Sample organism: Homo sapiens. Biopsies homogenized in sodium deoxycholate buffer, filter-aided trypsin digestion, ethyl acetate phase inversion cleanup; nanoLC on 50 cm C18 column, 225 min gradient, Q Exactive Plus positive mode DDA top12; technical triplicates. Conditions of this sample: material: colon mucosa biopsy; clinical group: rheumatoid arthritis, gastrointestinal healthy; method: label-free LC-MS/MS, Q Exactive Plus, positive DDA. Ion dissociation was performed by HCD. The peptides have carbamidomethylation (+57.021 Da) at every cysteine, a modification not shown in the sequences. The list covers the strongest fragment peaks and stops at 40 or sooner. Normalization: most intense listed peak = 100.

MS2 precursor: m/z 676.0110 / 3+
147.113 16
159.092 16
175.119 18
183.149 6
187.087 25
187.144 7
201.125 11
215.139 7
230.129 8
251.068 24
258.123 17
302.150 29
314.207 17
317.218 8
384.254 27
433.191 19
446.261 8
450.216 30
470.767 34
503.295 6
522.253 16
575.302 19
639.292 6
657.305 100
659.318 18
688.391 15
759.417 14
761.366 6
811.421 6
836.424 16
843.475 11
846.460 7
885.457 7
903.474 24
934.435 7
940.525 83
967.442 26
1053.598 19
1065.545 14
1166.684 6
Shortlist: {"AWPPPTELGSSGSALEEGIK": "99%"}
Elemental formula: C90H140N22O31; Calculated monoisotopic mass: 2025.0055 Da; Mass error: +2.8 ppm; Matched intensity: 26%; Bonds covered: 10 of 19; Precursor neutral mass: 2025.011 Da; Residues the ladder does not order: A1-W2, P4-S11, G18-I19
Fragment assignments: 147.113 y1, 159.092 W immonium, 230.129 a2, 258.123 b2, 317.218 y3, 446.261 y4, 522.253 internal-PPPTE, 575.302 y5, 688.391 y6, 759.417 y7, 761.366 b7-H2O, 836.424 y17(2+), 846.460 y8, 885.457 y9-H2O, 903.474 y9